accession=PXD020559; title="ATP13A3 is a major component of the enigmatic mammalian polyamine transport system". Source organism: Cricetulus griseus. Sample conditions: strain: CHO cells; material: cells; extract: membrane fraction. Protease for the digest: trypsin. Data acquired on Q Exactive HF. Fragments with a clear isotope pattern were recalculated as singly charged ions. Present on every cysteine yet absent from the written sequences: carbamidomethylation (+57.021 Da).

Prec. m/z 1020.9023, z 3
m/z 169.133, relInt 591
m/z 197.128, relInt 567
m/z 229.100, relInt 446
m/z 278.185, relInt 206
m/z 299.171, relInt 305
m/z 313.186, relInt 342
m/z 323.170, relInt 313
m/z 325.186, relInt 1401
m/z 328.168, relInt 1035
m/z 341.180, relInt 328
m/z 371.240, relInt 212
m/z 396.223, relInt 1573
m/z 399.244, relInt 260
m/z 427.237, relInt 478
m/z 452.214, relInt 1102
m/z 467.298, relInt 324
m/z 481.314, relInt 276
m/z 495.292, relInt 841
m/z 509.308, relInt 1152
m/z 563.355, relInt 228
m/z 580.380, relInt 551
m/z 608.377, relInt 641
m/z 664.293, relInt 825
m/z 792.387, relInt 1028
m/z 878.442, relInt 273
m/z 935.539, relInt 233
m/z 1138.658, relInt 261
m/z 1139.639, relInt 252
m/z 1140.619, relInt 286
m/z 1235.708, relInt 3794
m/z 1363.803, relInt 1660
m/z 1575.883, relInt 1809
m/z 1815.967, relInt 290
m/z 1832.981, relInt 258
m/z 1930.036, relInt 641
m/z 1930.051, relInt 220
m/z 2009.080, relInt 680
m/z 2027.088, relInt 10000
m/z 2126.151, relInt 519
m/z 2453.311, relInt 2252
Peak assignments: a2 = 169.133, b2 = 197.128, int. PM = 229.100, b3-H2O = 278.185, int. VQA = 299.171, int. QAL = 313.186, int. PPQ = 323.170, int. PVQ = 325.186, int. PMV = 328.168, int. PDK = 341.180, y3 = 371.240, int. PVQA = 396.223, int. PMVV = 427.237, int. PPQE = 452.214, y4-NH3 = 467.298, b5 = 495.292, int. PVQAL = 509.308, a6 = 580.380, b6 = 608.377, int. PPQEPD = 664.293, b9 = 935.539, y11 = 1138.658, y12 = 1235.708, y13 = 1363.803, y15 = 1575.883, y17-NH3 = 1815.967, y17 = 1832.981, y18 = 1930.036, y19-H2O = 2009.080, y19 = 2027.088, y20 = 2126.151, y23 = 2453.311
Sequences that fit:
1) VPVQALPMVVPPQEPDKPPANVATTLPVR - 90%
Precursor mass error: +0.3 ppm; Share of listed intensity explained: 93%; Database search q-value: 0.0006; Measured neutral mass: 3059.685 Da; Residues the ladder does not order: V1-P2, V3-A5, P7-V9, Q13-E14, P15-D16, P19-L26, P27-R29